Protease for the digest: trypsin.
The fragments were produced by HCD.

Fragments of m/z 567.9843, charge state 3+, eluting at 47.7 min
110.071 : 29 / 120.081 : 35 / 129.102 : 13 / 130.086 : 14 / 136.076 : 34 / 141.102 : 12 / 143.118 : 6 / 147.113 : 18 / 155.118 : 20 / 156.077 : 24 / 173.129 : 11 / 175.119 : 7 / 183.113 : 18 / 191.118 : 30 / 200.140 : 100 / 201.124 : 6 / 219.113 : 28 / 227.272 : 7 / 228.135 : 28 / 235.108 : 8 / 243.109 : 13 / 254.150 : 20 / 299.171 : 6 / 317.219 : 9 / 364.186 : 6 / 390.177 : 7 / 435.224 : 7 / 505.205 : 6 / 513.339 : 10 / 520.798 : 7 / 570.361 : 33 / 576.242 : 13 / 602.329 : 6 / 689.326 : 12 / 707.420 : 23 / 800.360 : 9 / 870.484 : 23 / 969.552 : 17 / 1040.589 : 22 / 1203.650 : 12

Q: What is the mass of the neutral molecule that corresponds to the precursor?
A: Neutral mass: 1700.931 Da; formula: (m/z − 1.00728) × 3.

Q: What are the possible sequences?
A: NIASLYAVYHGPVGLK
Match confidence: 99%

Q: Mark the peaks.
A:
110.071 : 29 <immonium H> / 120.081 : 35 <none> / 129.102 : 13 <y1-18> / 130.086 : 14 <y1-17> / 136.076 : 34 <immonium Y> / 141.102 : 12 <none> / 143.118 : 6 <none> / 147.113 : 18 <y1> / 155.118 : 20 <none> / 156.077 : 24 <none> / 173.129 : 11 <internal SL-28> / 175.119 : 7 <none> / 183.113 : 18 <internal SL-18> / 191.118 : 30 <none> / 200.140 : 100 <a2> / 201.124 : 6 <internal SL> / 219.113 : 28 <none> / 227.272 : 7 <none> / 228.135 : 28 <b2> / 235.108 : 8 <internal YA> / 243.109 : 13 <none> / 254.150 : 20 <internal GPV> / 299.171 : 6 <b3> / 317.219 : 9 <y3> / 364.186 : 6 <internal SLY> / 390.177 : 7 <none> / 435.224 : 7 <internal ASLY> / 505.205 : 6 <none> / 513.339 : 10 <y5> / 520.798 : 7 <y10^2+> / 570.361 : 33 <y6> / 576.242 : 13 <none> / 602.329 : 6 <y11^2+> / 689.326 : 12 <none> / 707.420 : 23 <y7> / 800.360 : 9 <none> / 870.484 : 23 <y8> / 969.552 : 17 <y9> / 1040.589 : 22 <y10> / 1203.650 : 12 <y11>

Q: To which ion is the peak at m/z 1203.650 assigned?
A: The signal at m/z 1203.650 corresponds to y11, namely the last 11 residues (YAVYHGPVGLK), charge 1+.

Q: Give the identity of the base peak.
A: For m/z 200.140, the assignment is a2: the first 2 residues (NI), charge 1+, minus CO.

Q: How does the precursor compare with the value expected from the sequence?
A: The error is +3.6 ppm, given a calculated m/z of 567.9823.

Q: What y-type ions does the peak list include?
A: y1, y3, y5, y6, y7, y8, y9, y10 and y11.